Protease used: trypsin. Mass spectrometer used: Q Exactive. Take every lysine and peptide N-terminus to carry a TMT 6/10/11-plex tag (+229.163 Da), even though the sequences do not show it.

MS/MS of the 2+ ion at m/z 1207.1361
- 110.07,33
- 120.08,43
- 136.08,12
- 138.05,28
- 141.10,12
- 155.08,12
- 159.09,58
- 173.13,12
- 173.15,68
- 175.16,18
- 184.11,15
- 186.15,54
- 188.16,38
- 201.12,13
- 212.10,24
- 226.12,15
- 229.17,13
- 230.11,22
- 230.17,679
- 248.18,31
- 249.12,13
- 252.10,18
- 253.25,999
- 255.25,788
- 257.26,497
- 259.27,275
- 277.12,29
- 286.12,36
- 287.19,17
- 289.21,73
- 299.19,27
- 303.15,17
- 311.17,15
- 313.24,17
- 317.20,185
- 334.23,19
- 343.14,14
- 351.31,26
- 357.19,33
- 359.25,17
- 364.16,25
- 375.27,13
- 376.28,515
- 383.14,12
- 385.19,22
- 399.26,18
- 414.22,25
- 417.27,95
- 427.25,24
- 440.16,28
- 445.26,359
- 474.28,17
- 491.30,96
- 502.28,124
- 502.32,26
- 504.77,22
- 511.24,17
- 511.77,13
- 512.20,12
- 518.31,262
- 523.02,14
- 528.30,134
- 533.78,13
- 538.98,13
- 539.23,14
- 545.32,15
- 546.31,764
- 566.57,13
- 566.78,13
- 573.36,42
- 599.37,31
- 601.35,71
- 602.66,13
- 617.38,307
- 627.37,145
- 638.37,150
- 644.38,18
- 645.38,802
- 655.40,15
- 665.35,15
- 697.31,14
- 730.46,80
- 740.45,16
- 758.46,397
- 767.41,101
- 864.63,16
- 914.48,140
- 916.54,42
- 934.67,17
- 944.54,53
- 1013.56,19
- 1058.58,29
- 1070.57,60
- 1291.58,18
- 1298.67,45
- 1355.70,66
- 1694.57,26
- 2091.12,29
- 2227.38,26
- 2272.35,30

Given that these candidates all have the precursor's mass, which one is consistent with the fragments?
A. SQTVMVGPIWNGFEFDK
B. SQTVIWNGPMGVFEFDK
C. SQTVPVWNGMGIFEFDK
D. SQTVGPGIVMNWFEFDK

Answer: B
The counts of b and y ions that match are 9 for A, 16 for B, 9 for C and 9 for D.

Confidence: very high, 99%
Peak identities: imm F = 120.08 | GP internal = 155.08 | imm W = 159.09 | TV-28 internal = 173.13 | TV internal = 201.12 | QT-18 internal = 212.10 | QT internal = 230.11 | intact tag = 230.17 | FE-28 internal = 249.12 | FE internal = 277.12 | GPM internal = 286.12 | a(1) = 289.21 | b(1) = 317.20 | GPMG internal = 343.14 | y(1)-17 = 359.25 | y(1) = 376.28 | PMGV internal = 385.19 | IWN internal = 414.22 | a(2) = 417.27 | b(2)-18 = 427.25 | b(2) = 445.26 | y(2)-17 = 474.28 | y(2) = 491.30 | a(3) = 518.31 | b(3)-18 = 528.30 | b(3) = 546.31 | a(4) = 617.38 | b(4)-18 = 627.37 | y(3) = 638.37 | b(4) = 645.38 | a(5) = 730.46 | b(5)-18 = 740.45 | b(5) = 758.46 | y(4) = 767.41 | y(5) = 914.48 | a(6) = 916.54 | b(6) = 944.54 | y(6) = 1013.56 | b(7) = 1058.58 | y(7) = 1070.57 | y(9) = 1298.67 | y(10) = 1355.70